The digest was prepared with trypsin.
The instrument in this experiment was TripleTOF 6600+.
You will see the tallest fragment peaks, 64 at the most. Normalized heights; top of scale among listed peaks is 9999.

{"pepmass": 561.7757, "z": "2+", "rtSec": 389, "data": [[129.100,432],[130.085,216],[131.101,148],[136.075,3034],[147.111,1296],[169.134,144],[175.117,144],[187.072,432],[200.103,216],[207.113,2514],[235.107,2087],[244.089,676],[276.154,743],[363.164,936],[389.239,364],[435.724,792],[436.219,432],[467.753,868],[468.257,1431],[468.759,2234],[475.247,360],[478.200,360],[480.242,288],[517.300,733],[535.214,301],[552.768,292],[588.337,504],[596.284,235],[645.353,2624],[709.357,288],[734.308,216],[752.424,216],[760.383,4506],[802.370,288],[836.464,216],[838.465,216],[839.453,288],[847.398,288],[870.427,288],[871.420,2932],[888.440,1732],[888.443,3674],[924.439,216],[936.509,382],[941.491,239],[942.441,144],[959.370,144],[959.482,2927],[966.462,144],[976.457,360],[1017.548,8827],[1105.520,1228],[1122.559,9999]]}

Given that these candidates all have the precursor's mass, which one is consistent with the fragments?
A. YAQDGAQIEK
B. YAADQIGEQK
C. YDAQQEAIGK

A

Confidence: 99%
Assigned peaks:
mz,ion
130.085,y1-NH3
136.075,imm(Y)
147.111,y1
200.103,AQ internal
207.113,a2
235.107,b2
276.154,y2
363.164,b3
389.239,y3
435.724,y8-H2O(2+)
436.219,y8-NH3(2+)
478.200,b4
480.242,y9(2+)
517.300,y4
535.214,b5
552.768,parent-H2O(2+)
588.337,y5
645.353,y6
734.308,b7
760.383,y7
847.398,b8
870.427,y8-H2O
871.420,y8-NH3
888.443,y8
942.441,y9-NH3
959.482,y9